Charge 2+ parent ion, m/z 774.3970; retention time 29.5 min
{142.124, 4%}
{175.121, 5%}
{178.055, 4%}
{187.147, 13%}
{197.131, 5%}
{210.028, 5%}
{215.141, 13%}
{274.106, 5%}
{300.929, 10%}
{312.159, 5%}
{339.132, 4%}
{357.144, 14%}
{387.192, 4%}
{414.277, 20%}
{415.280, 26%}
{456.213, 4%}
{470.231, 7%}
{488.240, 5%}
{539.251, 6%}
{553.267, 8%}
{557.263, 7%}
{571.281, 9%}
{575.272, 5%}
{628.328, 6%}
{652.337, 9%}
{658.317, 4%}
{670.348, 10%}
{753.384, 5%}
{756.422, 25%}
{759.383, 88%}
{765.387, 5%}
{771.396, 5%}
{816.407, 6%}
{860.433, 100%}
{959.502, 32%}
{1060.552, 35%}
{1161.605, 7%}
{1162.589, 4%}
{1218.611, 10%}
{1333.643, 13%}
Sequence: LTDGTTVTPNNTASR
How sure: confident, 99%
Mods: none | Chemical formula: C62H106N20O26 | Calculated monoisotopic mass: 1546.7587 Da | Intensity explained: 69% | Cleavages seen: 8 of 14 | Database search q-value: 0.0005 | Measured neutral mass: 1546.779 Da
Peak annotations:
860.433 y8
759.383 y7
1060.552 y10
959.502 y9
215.141 b2
187.147 a2
1333.643 y13
670.348 b7-H2O
1218.611 y12
571.281 b6-H2O
470.231 b5-H2O
1161.605 y11
488.240 b5
274.106 internal-TDG
312.159 b3-H2O
197.131 b2-H2O
765.387 precursor-H2O(2+)
771.396 b8-H2O
175.121 y1
387.192 b4
658.317 y13-H2O(2+)

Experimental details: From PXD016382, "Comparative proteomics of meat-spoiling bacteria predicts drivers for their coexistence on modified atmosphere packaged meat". The sample: material: bacterial cells; medium: meat simulation medium; time: exponential growth phase. The proteins had been digested by trypsin. Spectra were acquired by HCD fragmentation; the instrument was Q Exactive HF-X.